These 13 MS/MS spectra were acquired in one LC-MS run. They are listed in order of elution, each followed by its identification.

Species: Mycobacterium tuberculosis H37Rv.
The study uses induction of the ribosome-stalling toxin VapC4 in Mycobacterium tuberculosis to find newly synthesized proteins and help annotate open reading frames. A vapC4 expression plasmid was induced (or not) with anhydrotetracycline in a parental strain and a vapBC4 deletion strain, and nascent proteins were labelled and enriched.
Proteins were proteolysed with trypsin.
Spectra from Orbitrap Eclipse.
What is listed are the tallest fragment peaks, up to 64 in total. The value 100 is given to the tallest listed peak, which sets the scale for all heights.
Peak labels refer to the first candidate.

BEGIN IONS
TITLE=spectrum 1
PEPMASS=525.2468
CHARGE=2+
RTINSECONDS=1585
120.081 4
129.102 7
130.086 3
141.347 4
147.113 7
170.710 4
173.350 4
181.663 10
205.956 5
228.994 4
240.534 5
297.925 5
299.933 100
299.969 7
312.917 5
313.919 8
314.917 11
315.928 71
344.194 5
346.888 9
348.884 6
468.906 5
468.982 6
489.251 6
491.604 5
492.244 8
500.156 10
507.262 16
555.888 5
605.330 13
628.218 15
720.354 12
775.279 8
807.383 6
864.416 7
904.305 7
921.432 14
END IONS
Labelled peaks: y4 (492.244), y5 +L (605.330), y6 +D (720.354), y7 +S (807.383), y8 +G (864.416), y9 +G (921.432)
What it could be:
  GAGGSDLDTTR, 90%
Molecular formula: C40H68N14O19; Calculated mass: 1048.4785 Da; Bonds covered: 6 of 10

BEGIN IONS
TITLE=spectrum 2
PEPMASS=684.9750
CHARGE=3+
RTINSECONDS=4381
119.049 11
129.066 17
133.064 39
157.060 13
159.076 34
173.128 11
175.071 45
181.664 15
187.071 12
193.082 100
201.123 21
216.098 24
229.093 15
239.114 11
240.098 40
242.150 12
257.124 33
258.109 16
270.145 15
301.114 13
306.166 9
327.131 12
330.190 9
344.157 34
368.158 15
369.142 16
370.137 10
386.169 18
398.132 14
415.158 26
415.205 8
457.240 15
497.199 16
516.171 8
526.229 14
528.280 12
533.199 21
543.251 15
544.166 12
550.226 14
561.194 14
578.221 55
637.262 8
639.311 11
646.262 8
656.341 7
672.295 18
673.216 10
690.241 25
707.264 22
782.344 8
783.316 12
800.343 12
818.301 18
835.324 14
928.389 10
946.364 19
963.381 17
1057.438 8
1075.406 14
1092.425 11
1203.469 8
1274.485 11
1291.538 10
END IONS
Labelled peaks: y2 +SS (193.082), y3 +L (306.166), b2 +DA (187.071), b3 +N (301.114), b4 +N (415.158), b5 +Y (578.221), b6 +E (707.264), b7 +Q (835.324), b8 +Q (963.381), b9 +E (1092.425), y2-H2O (175.071), b4-NH3 (398.132), b5-NH3 (561.194), b6-NH3 (690.241), b7-NH3 (818.301), b8-NH3 (946.364), b9-NH3 (1075.406), b10-NH3 (1203.469), b11-NH3 (1274.485), a2 (159.076), a5 (550.226), int. LS-CO (173.128), int. LS (201.123), int. SQ (216.098), int. NN (229.093), int. EQ-H2O (240.098), int. QI (242.150), int. QQ (257.124), int. EQ (258.109), int. SQQ (344.157), int. EQQ-H2O (368.158), int. EQQ (386.169), int. SQQI (457.240)
What it could be:
  DANNYEQQEQASQQILSS, 99%
Molecular formula: C83H129N25O36; Calculated mass: 2051.9032 Da; Bonds covered: 10 of 17

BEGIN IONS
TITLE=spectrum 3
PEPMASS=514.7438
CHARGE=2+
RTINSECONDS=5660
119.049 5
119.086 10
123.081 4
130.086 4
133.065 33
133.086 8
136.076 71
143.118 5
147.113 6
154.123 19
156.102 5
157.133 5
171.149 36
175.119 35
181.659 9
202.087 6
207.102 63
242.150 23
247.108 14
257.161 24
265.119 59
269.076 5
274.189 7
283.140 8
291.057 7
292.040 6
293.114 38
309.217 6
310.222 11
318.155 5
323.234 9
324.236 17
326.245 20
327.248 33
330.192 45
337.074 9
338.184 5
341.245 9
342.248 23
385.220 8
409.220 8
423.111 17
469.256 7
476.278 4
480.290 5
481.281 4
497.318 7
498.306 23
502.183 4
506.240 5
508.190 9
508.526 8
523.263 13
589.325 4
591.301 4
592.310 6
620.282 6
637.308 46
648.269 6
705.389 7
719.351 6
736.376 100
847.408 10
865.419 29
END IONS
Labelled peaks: y1 +R (175.119), y2 +Y (338.184), y3 +A (409.220), y4 +N (523.263), y5 +N (637.308), y6 +V (736.376), y7 +E (865.419), b2 +YE (293.114), y4-NH3 (506.240), y5-NH3 (620.282), y6-NH3 (719.351), y7-H2O (847.408), a2 (265.119), imm(Y) (136.076)
What it could be:
  YEVNNAYR, 99%
Molecular formula: C45H65N13O15; Calculated mass: 1027.4723 Da; Bonds covered: 7 of 7

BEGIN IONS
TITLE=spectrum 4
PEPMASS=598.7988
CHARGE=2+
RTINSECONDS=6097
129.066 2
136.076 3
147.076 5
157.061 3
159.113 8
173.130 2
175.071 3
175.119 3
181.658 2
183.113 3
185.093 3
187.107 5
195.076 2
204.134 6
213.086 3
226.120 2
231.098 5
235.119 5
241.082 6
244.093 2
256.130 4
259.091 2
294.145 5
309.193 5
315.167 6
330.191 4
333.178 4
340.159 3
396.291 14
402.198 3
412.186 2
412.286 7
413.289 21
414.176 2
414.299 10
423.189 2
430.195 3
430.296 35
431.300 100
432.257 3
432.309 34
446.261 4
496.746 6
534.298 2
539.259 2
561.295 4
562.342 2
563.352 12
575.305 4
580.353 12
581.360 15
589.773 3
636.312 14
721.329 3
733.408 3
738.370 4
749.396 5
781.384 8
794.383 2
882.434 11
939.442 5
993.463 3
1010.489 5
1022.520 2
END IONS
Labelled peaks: y2 +AG (147.076), y4 +PA (315.167), y5 +S (402.198), y6 +H (539.259), y7 +P (636.312), y8 +I (749.396), y11 +SSV (1022.520), b2 +SS (175.071), b6 (561.295), b9 +PHS (882.434), y2-H2O (129.066), b2-H2O (157.061), b3-H2O (244.093), b5-H2O (430.195)
What it could be:
  SSSSVIPHSPAAG, 90%
Molecular formula: C50H81N15O19; Calculated mass: 1195.5833 Da; Bonds covered: 7 of 12

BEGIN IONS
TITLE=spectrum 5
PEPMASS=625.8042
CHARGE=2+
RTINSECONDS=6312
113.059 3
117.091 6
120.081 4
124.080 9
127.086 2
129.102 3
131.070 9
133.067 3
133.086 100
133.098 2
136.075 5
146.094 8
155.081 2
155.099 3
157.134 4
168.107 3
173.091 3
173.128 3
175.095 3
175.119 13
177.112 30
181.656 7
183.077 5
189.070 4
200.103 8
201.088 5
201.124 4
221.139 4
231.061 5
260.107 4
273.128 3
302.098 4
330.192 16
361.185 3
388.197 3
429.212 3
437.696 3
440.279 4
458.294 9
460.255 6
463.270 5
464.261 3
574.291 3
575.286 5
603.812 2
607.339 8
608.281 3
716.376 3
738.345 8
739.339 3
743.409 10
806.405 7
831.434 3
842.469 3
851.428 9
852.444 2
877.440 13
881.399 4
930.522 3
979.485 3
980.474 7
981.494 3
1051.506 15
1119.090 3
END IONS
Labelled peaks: y1 +R (175.119), y3 +AD (361.185), y4 +V (460.255), y5 +D (575.286), y6 +Y (738.345), y7 +I (851.428), y8 +E (980.474), y9 +A (1051.506), b2 +AQ (200.103), b2-NH3 (183.077), imm(Y) (136.075)
What it could be:
  AQAEIYDVADR, 99%
Molecular formula: C53H83N15O20; Calculated mass: 1249.5939 Da; Bonds covered: 8 of 10

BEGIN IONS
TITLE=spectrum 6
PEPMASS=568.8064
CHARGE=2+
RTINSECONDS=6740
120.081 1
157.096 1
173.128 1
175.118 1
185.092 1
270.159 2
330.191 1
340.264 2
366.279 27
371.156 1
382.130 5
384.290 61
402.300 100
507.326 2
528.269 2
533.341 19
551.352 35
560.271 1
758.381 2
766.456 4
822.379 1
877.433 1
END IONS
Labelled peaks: y1 +R (175.118), y8 (766.456), b2 +SP (185.092), b4 +AD (371.156), a2 (157.096)
What it could be:
  SPADPAAALAPR, 90%
Molecular formula: C49H81N15O16; Calculated mass: 1135.5986 Da; Bonds covered: 3 of 11

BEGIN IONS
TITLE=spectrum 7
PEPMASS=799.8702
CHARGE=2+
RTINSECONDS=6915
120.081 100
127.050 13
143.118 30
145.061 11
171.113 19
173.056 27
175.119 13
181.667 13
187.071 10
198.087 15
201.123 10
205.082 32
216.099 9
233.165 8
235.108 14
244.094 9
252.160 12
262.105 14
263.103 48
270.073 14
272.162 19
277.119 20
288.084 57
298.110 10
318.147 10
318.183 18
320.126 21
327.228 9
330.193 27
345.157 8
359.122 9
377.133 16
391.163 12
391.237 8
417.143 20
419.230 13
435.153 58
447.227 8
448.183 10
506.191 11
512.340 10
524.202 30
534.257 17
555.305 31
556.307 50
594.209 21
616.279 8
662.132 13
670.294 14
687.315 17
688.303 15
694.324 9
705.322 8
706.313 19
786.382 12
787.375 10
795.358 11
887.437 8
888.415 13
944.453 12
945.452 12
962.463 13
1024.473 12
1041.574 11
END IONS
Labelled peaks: y2 +DA (205.082), y3 +G (262.105), y4 +D (377.133), y5 +F (524.202), y8 +TGL (795.358), b2 +AV (171.113), b3 +F (318.183), b4 +E (447.227), b7 +NGS (705.322), b10 +VTG (962.463), y2-H2O (187.071), y3-H2O (244.094), y4-H2O (359.122), y5-H2O (506.191), b7-H2O (687.315), b7-NH3 (688.303), b8-H2O (786.382), b8-NH3 (787.375), b9-H2O (887.437), b9-NH3 (888.415), b10-H2O (944.453), a2 (143.118), a4 (419.230), int. TGL (272.162), int. DGD (288.084), int. FDG (320.126), int. FEN (391.163), int. FDGD (435.153), int. FENG (448.183), imm(F) (120.081), b10-H2O isotope (945.452)
What it could be:
  AVFENGSVTGLFDGDA, 99%
Molecular formula: C70H103N17O26; Calculated mass: 1597.7260 Da; Bonds covered: 10 of 15

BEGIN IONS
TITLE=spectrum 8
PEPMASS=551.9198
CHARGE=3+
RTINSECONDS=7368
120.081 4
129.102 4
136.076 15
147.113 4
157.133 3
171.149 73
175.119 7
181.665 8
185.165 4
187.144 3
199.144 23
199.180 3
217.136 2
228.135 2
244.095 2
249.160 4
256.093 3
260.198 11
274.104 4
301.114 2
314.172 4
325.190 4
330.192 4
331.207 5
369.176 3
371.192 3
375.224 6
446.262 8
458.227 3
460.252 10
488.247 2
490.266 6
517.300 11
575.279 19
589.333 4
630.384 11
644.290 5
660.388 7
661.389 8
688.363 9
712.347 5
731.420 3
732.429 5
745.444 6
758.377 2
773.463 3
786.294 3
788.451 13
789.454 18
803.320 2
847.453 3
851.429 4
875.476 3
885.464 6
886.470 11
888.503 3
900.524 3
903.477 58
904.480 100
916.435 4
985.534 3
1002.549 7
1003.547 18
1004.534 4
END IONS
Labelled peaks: y1 +R (175.119), y3 +GV (331.207), y4 +E (460.252), y5 +D (575.279), y6 +L (688.363), y7 +Y (851.429), b7 (803.320), b7-NH3 (786.294), a2 (217.136), imm(Y) (136.076)
What it could be:
  MIDNAEEYLDEGVR, 90%
Molecular formula: C69H108N18O27S; Calculated mass: 1652.7352 Da; Bonds covered: 6 of 13
Likely co-fragmented peptide: VVDGTLAADLK/2 at m/z 551.31, with y1 (147.113), b2 (199.144), y2 (260.198), b3 (314.172), b4 (371.192), y3 (375.224), y4 (446.262), y5 (517.300), y6 (630.384), y8 (788.451), y9 (903.477), y10 (1002.549)

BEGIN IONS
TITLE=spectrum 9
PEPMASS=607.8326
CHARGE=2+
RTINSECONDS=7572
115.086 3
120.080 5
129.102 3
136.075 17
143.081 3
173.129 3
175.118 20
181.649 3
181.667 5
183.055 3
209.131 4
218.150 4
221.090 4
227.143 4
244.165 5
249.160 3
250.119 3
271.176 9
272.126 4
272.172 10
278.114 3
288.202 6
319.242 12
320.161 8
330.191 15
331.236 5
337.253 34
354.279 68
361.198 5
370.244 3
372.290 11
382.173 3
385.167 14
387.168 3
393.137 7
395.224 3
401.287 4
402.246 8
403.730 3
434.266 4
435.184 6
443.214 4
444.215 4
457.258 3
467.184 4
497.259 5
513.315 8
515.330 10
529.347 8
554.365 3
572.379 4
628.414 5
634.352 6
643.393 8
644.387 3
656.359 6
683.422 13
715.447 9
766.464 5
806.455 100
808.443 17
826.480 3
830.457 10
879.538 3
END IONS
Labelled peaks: y1 +R (175.118), y2 +P (272.172), y4 +QI (513.315), y6 +GI (683.422), y7 +M(ox) (830.457), b2 +AA (143.081), b3 +E (272.126), y8-CH4SO (879.538), a2 (115.086)
What it could be:
  AAELM(ox)GIQIPR, 90%
Molecular formula: C52H91N15O16S; Calculated mass: 1213.6489 Da; Bonds covered: 7 of 10

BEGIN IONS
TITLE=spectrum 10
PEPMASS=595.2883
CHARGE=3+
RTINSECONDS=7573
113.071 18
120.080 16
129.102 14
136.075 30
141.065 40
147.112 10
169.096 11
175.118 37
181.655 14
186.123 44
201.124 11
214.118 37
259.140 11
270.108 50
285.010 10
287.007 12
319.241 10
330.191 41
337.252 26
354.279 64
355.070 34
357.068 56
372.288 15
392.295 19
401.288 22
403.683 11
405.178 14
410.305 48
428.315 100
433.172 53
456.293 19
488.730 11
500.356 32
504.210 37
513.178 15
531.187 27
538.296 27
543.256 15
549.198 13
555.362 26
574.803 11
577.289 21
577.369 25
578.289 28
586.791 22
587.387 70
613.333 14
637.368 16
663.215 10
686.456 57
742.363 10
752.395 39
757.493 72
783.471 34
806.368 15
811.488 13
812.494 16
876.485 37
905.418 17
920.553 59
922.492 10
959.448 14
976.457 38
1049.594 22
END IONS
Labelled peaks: y1 +R (175.118), y4 +YSL (538.296), y5 +V (637.368), y6 +D (752.395), y8 +GI (922.492), b4-H2O (433.172), imm(Y) (136.075)
What it could be:
  GEYTEGAGPGIDVYSLR, 90%
Molecular formula: C78H118N20O28; Calculated mass: 1782.8424 Da; Bonds covered: 5 of 16

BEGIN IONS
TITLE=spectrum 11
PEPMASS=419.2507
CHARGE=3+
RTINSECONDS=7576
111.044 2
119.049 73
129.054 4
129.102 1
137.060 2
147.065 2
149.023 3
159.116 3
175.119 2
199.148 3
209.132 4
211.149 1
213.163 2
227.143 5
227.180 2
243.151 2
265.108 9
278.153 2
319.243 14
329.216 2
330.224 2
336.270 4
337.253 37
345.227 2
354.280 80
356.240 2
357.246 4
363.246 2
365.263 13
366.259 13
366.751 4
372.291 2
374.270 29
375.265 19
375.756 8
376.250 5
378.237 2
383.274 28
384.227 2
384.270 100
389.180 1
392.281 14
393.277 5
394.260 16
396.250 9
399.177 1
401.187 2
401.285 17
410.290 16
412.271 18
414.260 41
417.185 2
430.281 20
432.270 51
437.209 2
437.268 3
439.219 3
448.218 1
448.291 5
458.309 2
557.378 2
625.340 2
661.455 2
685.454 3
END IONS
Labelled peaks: y1 +R (175.119), y3 +VA (345.227), y4 +L (458.309), y5 +V (557.378)
What it could be:
  IAEAGGTVVLVAR, 90%
Molecular formula: C55H98N16O17; Calculated mass: 1254.7296 Da; Bonds covered: 4 of 12

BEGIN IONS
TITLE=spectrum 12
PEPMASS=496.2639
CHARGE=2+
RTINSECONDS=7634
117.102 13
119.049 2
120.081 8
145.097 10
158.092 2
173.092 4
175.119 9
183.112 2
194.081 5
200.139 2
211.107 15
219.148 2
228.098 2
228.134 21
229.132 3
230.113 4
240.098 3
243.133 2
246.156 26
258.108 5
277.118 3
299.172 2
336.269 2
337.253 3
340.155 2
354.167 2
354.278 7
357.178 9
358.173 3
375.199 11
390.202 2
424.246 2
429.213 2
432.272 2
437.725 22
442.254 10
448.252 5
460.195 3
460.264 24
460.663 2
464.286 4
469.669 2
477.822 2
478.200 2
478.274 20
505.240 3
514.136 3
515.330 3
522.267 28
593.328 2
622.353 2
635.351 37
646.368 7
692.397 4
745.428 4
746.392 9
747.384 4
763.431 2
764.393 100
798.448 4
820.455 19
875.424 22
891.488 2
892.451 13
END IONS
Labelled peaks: y1 +R (175.119), y2 +A (246.156), y3 +E (375.199), y4 +F (522.267), y5 +L (635.351), y6 +E (764.393), y7 +Q (892.451), b2 +VQ (228.134), b3 +E (357.178), y1-NH3 (158.092), y2-NH3 (229.132), y3-NH3 (358.173), y4-NH3 (505.240), y7-NH3 (875.424), y7-H2O²⁺ (437.725), b2-NH3 (211.107), a2 (200.139), int. QE-H2O (240.098), int. EL (243.133), int. QE (258.108), int. FE (277.118), int. ELF (390.202), imm(F) (120.081)
What it could be:
  VQELFEAR, 99%
Molecular formula: C44H70N12O14; Calculated mass: 990.5134 Da; Bonds covered: 7 of 7
Likely co-fragmented peptide: TAGAVEFGIK/2 at m/z 496.77, with b2 (173.092), b3 (230.113), y4 (464.286), y5 (593.328), y6 (692.397), y7 (763.431), y8 (820.455), y9 (891.488)

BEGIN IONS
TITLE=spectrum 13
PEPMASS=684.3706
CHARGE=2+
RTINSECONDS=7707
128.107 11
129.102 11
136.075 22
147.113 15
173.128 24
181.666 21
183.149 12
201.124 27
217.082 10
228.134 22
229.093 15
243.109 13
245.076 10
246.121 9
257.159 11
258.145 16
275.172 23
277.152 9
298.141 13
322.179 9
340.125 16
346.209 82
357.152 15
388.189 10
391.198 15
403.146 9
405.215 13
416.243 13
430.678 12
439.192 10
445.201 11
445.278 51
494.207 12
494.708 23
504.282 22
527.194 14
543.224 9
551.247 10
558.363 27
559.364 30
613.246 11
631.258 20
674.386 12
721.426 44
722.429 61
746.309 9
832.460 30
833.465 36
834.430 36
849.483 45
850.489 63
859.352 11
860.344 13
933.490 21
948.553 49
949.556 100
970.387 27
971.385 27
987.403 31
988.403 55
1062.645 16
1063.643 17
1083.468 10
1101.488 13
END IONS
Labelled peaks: y4 (504.282), y6 +GL (674.386), y8 +VC(cam) (933.490), b3 +(pyro)-QLP (322.179)
What it could be:
  (pyro)-QLPIVC(cam)GLDLTR, 90%
Molecular formula: C60H102N16O18S; Calculated mass: 1366.7279 Da; Bonds covered: 4 of 11
Likely co-fragmented peptide: VTDEGEGGNQIVQYLVAQK/3 at m/z 683.35, with y1 (147.113), b2 (201.124), y2 (275.172), y3 (346.209), y4 (445.278), y5 (558.363), b6 (631.258), y6 (721.426), b9 (859.352), y8 (948.553), b10 (987.403)